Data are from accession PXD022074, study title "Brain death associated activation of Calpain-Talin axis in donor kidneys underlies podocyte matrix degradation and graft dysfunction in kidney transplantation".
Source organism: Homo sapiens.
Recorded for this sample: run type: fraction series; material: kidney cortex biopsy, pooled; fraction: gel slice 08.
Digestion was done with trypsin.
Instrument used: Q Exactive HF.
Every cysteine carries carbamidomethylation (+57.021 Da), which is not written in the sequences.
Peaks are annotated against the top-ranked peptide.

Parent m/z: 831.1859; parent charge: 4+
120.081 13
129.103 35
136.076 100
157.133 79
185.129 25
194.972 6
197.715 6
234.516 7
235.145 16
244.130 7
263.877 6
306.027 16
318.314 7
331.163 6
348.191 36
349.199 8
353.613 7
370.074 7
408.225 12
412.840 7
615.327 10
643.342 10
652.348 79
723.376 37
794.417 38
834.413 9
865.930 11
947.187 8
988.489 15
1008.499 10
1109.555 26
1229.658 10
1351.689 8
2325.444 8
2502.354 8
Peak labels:
* 408.225 = y4
* 652.348 = y6
* 723.376 = y7
* 794.417 = y8
* 1008.499 = y10
* 1109.555 = y11
* 1351.689 = y13
* 988.489 = y18 2+
* 185.129 = b2
* 348.191 = b3
* 129.103 = y1-H2O
* 1229.658 = b12-H2O
* 615.327 = b12-H2O 2+
* 157.133 = a2
* 244.130 = internal DK
* 120.081 = Imm-F
* 136.076 = Imm-Y
Rank 1: ALYVSDKLQAGTVFVNTYNKTDVAAPFGGFK
Assignment confidence: 90%
Calculated mass: 3320.7081 Da | Precursor error: +1.9 ppm | Taxon: Homo sapiens